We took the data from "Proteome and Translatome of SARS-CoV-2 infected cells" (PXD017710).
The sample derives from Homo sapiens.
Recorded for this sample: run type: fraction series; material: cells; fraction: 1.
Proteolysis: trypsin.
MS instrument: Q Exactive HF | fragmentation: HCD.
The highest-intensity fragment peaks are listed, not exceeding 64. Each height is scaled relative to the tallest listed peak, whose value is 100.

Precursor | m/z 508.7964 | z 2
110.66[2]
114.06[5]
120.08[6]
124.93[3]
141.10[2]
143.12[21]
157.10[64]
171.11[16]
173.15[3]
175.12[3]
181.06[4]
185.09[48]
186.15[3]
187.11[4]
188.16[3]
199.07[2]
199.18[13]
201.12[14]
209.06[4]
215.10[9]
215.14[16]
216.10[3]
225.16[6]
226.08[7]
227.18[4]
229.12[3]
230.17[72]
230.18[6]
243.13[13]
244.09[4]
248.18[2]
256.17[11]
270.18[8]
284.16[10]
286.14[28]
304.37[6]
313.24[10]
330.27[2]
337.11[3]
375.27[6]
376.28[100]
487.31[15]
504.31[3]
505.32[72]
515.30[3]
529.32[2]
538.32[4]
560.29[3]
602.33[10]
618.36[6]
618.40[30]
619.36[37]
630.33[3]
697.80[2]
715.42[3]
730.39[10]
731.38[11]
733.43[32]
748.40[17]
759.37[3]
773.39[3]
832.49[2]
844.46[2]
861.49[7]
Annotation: y1 +K[TMT6plex] 376.28, y2 +E 505.32, y3 +L 618.40, y4 +D 733.43, y5 +V 832.49, b1 +[Acetyl]-A 114.06, b2 +A 185.09, b3 +V 284.16, y2-H2O 487.31, y4-H2O 715.42, a2 157.10, a3 256.17, int. AV-CO 143.12, int. AV 171.11, int. VD-CO 187.11, int. DL-CO 201.12, int. VD 215.10, int. LE-CO 215.14, int. DL 229.12, int. LE 243.13, int. AVD 286.14, intact tag 230.17
Best match: [Acetyl]-AAVDLEK[TMT6plex]
Match confidence: almost certain, 99%
Not ruled out: none close
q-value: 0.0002
Protein match: ATP-dependent 6-phosphofructokinase, liver type (PFKL, P17858)
Location: 2-8
Precursor neutral mass: 1015.578 Da